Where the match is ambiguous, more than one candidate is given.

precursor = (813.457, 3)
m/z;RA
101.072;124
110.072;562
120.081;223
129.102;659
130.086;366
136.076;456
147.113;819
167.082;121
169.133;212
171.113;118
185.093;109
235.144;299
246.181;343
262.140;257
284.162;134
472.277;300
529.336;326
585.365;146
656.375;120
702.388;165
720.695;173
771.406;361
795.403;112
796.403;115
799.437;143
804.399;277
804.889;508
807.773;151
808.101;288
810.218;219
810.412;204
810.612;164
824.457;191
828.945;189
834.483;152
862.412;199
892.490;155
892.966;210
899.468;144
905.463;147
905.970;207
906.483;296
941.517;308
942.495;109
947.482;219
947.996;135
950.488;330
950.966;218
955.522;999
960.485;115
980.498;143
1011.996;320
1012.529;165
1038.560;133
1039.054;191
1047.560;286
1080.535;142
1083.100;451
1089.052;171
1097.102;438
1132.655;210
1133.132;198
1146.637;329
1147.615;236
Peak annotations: 147.113 y(1)+ +K, 246.181 y(2)+ +V, 529.336 y(5)+ +PSV, 834.483 y(15)++, 171.113 b(2)+ +GI, 656.375 b(6)+, 771.406 b(7)+ +D, 899.468 b(8)+ +Q, 1012.529 b(9)+ +I, 828.945 b(14)++, 905.970 b(16)++ +PG, 955.522 b(17)++ +V, 1047.560 b(19)++ +PS, 1097.102 b(20)++ +V, 1146.637 b(21)++ +V, 129.102 y(1)-H2O+, 130.086 y(1)-NH3+, 1038.560 b(19)-H2O++, 1039.054 b(19)-NH3++, 807.773 precursor-NH3+++, 284.162 int(VPS), 101.072 immonium Q, 120.081 immonium F, 808.101 precursor-NH3+++ 13C
Possible identities:
  GITRLDDQIFLNRNPGVPSVVK (confidence 0.99)
Modified residues: none
Backbone bonds with an ion: 11 of 21
Protein: Regulatory-associated protein of mTOR (Rptor, Q8K4Q0)
Position in protein: 1009-1030
Order not shown by the fragments: G1-I2, T3-D6, F10-N14, P15-G16, P18-S19

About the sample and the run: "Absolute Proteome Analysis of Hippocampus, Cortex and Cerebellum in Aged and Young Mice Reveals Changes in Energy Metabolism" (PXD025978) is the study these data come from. This sample is of Mus musculus origin. Experimental condition: strain: C57BL/10J; extract: SDS lysate, MED FASP LysC and trypsin digest. The digesting enzyme was trypsin. Fragmentation by HCD; spectra measured on Q Exactive HF.